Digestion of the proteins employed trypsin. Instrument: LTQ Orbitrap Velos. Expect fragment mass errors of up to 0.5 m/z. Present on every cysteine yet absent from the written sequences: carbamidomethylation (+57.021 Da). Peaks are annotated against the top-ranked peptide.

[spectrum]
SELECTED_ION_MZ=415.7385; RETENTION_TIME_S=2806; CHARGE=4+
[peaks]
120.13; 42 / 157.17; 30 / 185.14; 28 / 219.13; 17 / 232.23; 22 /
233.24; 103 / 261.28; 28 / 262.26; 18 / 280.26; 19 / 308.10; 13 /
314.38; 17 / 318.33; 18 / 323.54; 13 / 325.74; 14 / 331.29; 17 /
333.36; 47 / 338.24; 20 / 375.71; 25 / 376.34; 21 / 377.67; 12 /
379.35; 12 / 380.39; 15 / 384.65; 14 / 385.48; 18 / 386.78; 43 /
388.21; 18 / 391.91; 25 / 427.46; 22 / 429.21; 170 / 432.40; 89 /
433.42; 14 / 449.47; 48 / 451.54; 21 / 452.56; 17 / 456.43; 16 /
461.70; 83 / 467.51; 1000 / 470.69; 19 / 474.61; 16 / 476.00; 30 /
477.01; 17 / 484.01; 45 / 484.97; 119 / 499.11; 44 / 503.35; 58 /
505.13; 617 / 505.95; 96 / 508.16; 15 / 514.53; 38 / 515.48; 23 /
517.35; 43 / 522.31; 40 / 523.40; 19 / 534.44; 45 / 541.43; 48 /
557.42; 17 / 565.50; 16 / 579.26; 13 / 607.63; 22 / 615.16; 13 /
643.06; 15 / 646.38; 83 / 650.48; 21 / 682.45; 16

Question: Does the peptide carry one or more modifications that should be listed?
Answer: No, there is none to report.

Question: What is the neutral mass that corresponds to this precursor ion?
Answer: It comes to 1658.925 Da, via (m/z − 1.00728) × 4.

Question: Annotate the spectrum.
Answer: 157.17 -> y1-H2O, 233.24 -> a2, 261.28 -> b2, 333.36 -> y3, 376.34 -> b3, 429.21 -> y12³⁺ or b4-H2O, 432.40 -> y4, 433.42 -> y4+i, 503.35 -> y5, 505.13 -> y14³⁺, 607.63 -> y11²⁺, 650.48 -> y6

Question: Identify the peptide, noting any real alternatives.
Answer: FLDAGKKLHFAVASR
Confidence: almost certain